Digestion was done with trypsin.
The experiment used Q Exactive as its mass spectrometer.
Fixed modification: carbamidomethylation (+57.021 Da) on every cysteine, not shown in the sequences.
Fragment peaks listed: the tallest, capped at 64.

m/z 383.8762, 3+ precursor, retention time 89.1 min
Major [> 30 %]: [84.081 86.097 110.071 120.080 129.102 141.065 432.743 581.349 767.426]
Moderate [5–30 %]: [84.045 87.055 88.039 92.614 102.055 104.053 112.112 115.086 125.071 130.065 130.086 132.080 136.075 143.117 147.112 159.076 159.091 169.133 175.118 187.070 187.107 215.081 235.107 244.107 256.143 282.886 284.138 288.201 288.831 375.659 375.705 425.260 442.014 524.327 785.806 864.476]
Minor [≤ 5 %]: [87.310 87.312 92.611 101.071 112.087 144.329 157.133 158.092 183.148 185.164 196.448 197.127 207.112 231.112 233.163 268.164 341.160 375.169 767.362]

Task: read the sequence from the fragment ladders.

Precursor m/z 383.8762 at 3+ works out to 1148.607 Da neutral mass.

y fragments, read from the C-terminus, starting with one water and one proton (19.018):
y1 175.118: +156.100 = R
y2 288.201: +113.083 = L/I
y3 425.260: +137.059 = H
y4 524.327: +99.067 = V
y5 581.349: +57.022 = G
y6 767.426: +186.077 = W
y7 864.476: +97.050 = P
What is left from the last y ion to MH+: 285.14 = a gap that fits E + R, or V + W (order open)

The steps fix [285.14 Da]PWGVHLR, where a mass stands for residues that they leave open. Each L may be isoleucine.

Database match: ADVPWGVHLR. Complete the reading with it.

285.14 Da is ADV, whose residues add up to 285.132.
The peptide's calculated mass is 1148.609 Da.

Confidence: 99%
Peak identities: 175.118 y1, 288.201 y2, 425.260 y3, 524.327 y4, 581.349 y5, 767.426 y6, 864.476 y7, 432.743 y7^2+, 288.831 y7^3+, 187.070 b2, 158.092 y1-NH3, 375.705 y6-NH3^2+, 159.076 a2, 169.133 internal-VP-CO, 197.127 internal-VP, 244.107 internal-WG, 256.143 internal-PW-CO, 284.138 internal-PW, 341.160 internal-PWG, 86.097 L/I immonium, 88.039 D immonium, 110.071 H immonium, 112.087 R-NH3 immonium, 159.091 W immonium